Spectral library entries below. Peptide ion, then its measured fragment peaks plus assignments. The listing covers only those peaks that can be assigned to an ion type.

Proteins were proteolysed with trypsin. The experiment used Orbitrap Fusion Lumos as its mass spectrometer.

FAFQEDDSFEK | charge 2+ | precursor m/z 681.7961
120.0806,999 F immonium; 129.1021,126 y1-H2O; 130.0863,59 y1-NH3; 147.1127,122 y1; 191.1176,360 a2;
219.1125,271 b2; 423.2245,72 y3; 510.2550,156 y4; 625.2809,117 y5; 740.3075,158 y6;
869.3499,433 y7; 979.4001,130 y8-H2O; 980.3830,305 y8-NH3; 997.4070,168 y8; 1144.4763,224 y9;
1215.5073,80 y10
Match probability: 99%